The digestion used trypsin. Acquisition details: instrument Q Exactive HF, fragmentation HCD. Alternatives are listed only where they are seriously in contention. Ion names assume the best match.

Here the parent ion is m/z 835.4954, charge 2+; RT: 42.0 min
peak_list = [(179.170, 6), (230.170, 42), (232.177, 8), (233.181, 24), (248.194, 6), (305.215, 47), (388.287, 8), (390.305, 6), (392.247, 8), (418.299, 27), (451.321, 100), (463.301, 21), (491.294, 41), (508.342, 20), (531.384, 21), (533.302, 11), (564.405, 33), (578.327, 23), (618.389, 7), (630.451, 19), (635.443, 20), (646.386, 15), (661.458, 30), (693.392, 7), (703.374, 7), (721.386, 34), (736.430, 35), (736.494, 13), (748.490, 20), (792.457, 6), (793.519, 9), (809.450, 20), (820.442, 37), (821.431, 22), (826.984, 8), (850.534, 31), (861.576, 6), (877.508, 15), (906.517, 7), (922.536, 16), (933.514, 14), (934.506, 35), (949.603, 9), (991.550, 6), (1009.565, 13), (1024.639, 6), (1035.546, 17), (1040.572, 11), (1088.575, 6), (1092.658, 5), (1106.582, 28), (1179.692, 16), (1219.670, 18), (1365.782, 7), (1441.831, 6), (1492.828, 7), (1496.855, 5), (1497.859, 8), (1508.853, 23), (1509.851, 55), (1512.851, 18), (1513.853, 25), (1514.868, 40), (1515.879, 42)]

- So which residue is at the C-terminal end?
  K, that is, lysine.

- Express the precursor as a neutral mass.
  Multiplying (m/z − 1.00728) by 2 gives a neutral mass of 1668.976 Da.

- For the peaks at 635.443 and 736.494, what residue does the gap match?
  The separation is 101.051, consistent with threonine (T) at residue mass 101.048.

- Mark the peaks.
  305.215: tag ion | 451.321: y1 | 463.301: a1 | 491.294: b1 | 564.405: y2 | 578.327: b2 | 635.443: y3 | 693.392: a3 | 703.374: b3-H2O | 721.386: b3 | 736.494: y4 | 826.984: p-NH3^2 | 850.534: y5 | 949.603: y6 | 1035.546: b6 | 1088.575: b7-H2O | 1092.658: y7 | 1106.582: b7 | 1179.692: y8 | 1219.670: b8

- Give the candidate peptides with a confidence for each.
  [TMTpro]-WSE[Methyl]VNTAIK[TMTpro], 90%

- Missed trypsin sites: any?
  Count: 0.